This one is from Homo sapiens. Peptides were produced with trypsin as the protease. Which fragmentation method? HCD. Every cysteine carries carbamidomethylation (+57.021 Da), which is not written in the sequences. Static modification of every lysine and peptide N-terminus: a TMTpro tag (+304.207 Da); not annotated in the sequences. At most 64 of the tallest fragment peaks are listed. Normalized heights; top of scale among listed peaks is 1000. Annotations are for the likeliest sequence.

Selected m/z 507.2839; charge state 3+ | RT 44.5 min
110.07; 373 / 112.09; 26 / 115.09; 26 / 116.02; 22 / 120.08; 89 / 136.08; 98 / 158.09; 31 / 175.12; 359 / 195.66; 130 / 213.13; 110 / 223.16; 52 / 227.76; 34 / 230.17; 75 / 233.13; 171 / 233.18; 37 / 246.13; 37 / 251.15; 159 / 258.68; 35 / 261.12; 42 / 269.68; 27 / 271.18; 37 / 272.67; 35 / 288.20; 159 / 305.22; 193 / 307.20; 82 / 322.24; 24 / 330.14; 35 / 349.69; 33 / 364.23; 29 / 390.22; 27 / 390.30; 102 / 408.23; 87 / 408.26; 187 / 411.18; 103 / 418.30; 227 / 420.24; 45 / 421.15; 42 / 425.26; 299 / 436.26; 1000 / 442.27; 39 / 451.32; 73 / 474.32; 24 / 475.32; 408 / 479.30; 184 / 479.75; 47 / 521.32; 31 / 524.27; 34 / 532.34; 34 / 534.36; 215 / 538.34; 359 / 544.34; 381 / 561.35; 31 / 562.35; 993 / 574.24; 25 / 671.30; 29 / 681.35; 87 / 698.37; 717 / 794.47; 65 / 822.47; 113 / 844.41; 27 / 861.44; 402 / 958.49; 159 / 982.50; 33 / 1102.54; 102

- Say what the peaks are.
  175.12 [y1+]; 288.20 [y2+]; 425.26 [y3+]; 213.13 [y3++]; 538.34 [y4+]; 269.68 [y4++]; 698.37 [y5+]; 349.69 [y5++]; 861.44 [y6+]; 958.49 [y7+]; 479.75 [y7++]; 1102.54 [y9+]; 418.30 [b1+]; 475.32 [b2+]; 562.35 [b3+]; 822.47 [b5+]; 982.50 [b6+]; 158.09 [y1-NH3+]; 271.18 [y2-NH3+]; 408.23 [y3-NH3+]; 521.32 [y4-NH3+]; 681.35 [y5-NH3+]; 844.41 [y6-NH3+]; 544.34 [b3-H2O+]; 390.30 [a1+]; 534.36 [a3+]; 794.47 [a5+]; 223.16 [internal LH-CO]; 233.13 [internal PY-CO]; 251.15 [internal LH]; 261.12 [internal PY]; 364.23 [internal LHL]; 411.18 [internal CLH]; 421.15 [internal PYC]; 524.27 [internal CLHL]; 574.24 [internal YCLH]; 671.30 [internal PYCLH]; 110.07 [immonium H]; 112.09 [immonium R-NH3]; 136.08 [immonium Y]; 305.22 [tag ion]

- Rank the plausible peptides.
  IGSPYCLHLR - 0.99

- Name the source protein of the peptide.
  Band 4.1-like protein 5 (EPB41L5, Q9HCM4), residues 110 to 119.

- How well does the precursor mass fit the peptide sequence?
  The calculated m/z comes out at 507.2840, for an error of -0.2 ppm.